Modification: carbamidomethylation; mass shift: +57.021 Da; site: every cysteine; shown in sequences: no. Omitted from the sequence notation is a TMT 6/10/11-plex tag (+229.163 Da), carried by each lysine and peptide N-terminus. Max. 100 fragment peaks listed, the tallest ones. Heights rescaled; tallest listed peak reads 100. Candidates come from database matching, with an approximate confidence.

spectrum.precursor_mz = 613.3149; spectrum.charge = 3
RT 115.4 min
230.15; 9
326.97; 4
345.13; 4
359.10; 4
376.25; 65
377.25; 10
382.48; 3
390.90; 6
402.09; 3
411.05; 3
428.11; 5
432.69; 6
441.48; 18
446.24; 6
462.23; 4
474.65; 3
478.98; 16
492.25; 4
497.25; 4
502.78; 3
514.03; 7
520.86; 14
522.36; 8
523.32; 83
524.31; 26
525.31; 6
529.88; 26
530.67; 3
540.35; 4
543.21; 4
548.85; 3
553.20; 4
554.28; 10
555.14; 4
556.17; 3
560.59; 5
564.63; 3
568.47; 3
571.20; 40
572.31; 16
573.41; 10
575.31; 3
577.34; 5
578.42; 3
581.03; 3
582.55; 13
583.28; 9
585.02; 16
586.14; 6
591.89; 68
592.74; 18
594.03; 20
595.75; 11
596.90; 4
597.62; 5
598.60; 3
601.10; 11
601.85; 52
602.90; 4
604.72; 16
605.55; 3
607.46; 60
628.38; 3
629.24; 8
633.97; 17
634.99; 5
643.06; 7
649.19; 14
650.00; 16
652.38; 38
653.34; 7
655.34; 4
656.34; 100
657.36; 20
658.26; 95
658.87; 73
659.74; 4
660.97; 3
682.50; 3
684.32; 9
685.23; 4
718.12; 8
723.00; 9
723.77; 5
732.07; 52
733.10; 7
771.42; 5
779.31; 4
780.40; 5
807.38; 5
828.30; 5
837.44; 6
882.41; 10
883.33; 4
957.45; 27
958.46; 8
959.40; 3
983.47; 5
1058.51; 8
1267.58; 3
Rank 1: YYQSGETQEFK [confident, 99%]
Mods: only the fixed ones; Chemical formula: C78[13C]8H126N16[15N]2O26; Mass error: -3.9 ppm; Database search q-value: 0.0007; From protein: Cfh protein (Cfhr2l1, Q5FVP9); Protein positions: 352-362; Taxon: Rattus norvegicus; Neutral mass: 1836.923 Da; Residues the ladder does not order: Y1-Q3
Peak labels: 376.25: y1 | 377.25: y1 isotope | 441.48: y5^2 | 520.86: b7-H2O^2 | 523.32: y2 | 524.31: y2 isotope | 529.88: b7^2 | 585.02: b8-H2O^2 | 594.03: b8^2 | 607.46: precursor-H2O^3 | 652.38: y3 | 653.34: y3 isotope | 656.34: a3 | 658.26: b9^2 | 684.32: b3 | 685.23: b3 isotope | 732.07: b10^2 | 771.42: b4 | 780.40: y4 | 828.30: b5 | 957.45: b6 | 958.46: b6 isotope | 1058.51: b7

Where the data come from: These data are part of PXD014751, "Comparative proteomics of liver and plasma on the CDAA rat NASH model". Sampled organism(s): Rattus norvegicus. Conditions of this sample: strain: Han Wistar (RjHan:WI); time: 12 weeks on diet; diet: CDAA and CSAA animals mixed in one TMT plex. Enzyme used for proteolysis: trypsin. Setup: Orbitrap Fusion Lumos, CID. The fragment scans are low resolution (about ±0.5 m/z).